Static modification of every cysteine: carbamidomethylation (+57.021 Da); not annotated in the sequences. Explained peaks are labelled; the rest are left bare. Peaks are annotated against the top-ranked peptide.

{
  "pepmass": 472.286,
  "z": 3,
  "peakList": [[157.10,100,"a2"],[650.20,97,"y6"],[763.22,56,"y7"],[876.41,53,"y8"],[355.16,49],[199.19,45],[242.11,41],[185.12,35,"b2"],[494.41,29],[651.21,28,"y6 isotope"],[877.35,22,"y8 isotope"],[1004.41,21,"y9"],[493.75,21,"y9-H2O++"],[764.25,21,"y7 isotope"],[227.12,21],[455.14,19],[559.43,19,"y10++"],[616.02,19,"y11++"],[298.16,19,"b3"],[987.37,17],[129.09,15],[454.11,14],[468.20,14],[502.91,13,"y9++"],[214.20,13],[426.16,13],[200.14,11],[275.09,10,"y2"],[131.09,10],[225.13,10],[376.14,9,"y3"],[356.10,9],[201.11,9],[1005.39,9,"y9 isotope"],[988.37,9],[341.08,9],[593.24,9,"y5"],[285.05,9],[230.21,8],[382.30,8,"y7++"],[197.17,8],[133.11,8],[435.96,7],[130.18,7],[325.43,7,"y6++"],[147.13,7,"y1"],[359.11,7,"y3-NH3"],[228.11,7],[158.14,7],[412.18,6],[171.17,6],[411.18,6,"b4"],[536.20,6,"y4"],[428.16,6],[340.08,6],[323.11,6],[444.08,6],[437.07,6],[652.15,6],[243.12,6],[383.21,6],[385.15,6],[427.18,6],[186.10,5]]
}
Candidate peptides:
* ALLLQLIGGCTKK | 99%
Mods: only the fixed ones
Formula: C63H115N17O17S
Theoretical neutral mass: 1413.8378 Da
Share of listed intensity explained: 55%
Measured neutral mass: 1413.836 Da

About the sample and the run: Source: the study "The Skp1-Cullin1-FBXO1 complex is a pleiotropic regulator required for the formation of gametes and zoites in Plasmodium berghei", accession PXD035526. Organism of origin: Plasmodium berghei anka. Sample conditions: strain: ANKA; extract: anti-HA co-immunoprecipitation. Expect fragment mass errors of up to 0.5 m/z.